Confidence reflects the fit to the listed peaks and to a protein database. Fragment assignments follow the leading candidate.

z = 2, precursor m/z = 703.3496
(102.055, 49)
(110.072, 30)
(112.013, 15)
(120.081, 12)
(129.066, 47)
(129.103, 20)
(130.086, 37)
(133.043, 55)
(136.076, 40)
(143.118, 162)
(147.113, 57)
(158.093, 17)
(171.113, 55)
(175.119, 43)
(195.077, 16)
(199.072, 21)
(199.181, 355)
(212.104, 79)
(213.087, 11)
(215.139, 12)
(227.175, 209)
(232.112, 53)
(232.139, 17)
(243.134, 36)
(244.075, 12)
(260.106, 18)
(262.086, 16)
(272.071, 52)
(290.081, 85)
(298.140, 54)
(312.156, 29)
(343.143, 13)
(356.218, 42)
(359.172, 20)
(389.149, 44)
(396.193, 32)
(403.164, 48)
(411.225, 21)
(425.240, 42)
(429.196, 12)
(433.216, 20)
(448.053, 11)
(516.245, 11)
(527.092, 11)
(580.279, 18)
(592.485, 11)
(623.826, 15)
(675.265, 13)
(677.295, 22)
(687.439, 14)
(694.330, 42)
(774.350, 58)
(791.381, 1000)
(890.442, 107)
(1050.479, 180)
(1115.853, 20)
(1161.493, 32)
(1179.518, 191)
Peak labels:
* 175.119 = y1
* 232.139 = y2
* 433.216 = y4
* 580.279 = y5
* 694.330 = y6
* 791.381 = y7
* 396.193 = y7 2+
* 890.442 = y8
* 1050.479 = y9
* 1179.518 = y10
* 227.175 = b2
* 356.218 = b3
* 516.245 = b4
* 158.093 = y1-NH3
* 677.295 = y6-NH3
* 774.350 = y7-NH3
* 199.181 = a2
* 212.104 = int PN
* 215.139 = int IE-CO
* 232.112 = int C[Carbamidomethyl]V-CO
* 243.134 = int IE
* 260.106 = int C[Carbamidomethyl]V
* 262.086 = int EC[Carbamidomethyl]-CO
* 272.071 = int EC[Carbamidomethyl]-H2O
* 290.081 = int EC[Carbamidomethyl]
* 359.172 = int PNF
* 389.149 = int EC[Carbamidomethyl]V
* 403.164 = int IEC[Carbamidomethyl]
* 102.055 = immonium E
* 120.081 = immonium F
* 133.043 = immonium C(cam)
Best candidate: IIEC[Carbamidomethyl]VPNFSNGR (prob. 99%)
Elemental formula: C60H96N18O19S
Monoisotopic mass: 1404.6820 Da
Error: +1.9 ppm
Cleavages seen: 9 of 11
Measured neutral mass: 1404.685 Da
Order not fixed by the main ion series: S9-N10

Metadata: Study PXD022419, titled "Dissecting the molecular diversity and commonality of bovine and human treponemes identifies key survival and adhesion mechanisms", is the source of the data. Conditions of this sample: organism: Treponema pedis; material: cell pellet. Digestion enzyme: trypsin. The data come from Q Exactive.